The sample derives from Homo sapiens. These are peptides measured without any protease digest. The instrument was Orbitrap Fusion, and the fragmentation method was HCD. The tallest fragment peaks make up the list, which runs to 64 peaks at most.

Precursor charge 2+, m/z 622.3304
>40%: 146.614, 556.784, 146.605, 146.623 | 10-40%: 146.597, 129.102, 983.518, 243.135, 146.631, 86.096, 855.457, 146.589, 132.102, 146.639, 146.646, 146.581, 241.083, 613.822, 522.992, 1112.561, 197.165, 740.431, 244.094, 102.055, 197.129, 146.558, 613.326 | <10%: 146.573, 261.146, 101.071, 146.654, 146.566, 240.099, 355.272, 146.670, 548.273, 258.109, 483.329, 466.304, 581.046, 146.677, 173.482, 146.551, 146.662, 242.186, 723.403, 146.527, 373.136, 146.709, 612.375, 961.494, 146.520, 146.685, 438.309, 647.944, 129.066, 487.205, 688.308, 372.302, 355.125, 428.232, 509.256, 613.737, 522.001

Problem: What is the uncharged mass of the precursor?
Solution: By the relation M = (m/z − 1.00728) × 2, M is 1242.646 Da.

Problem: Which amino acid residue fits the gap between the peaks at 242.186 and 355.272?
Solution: The gap equals 113.086 and corresponds to leucine or isoleucine (L/I), which has a residue mass of 113.084.

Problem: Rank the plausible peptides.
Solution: KLLQEQDQEL
How sure: near certain

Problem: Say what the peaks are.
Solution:
| m/z | ion |
|---|---|
| 556.784 | b9++ |
| 983.518 | b8+ |
| 243.135 | y2-H2O+ |
| 86.096 | imm(L/I) |
| 855.457 | b7+ |
| 132.102 | y1+ |
| 613.822 | precursor-NH3++ |
| 1112.561 | b9+ |
| 740.431 | b6+ |
| 102.055 | imm(E) |
| 613.326 | precursor-H2O++ |
| 261.146 | y2+ |
| 101.071 | imm(Q) |
| 355.272 | b3+ |
| 548.273 | b9-NH3++ |
| 483.329 | b4+ |
| 466.304 | b4-NH3+ |
| 242.186 | b2+ |
| 723.403 | b6-NH3+ |
| 373.136 | internal-EQD |
| 612.375 | b5+ |
| 487.205 | y4-NH3+ |
| 355.125 | internal-EQD-H2O |
| 428.232 | b7++ |

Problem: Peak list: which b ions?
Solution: b2, b3, b4, b5, b6, b7, b8 and b9.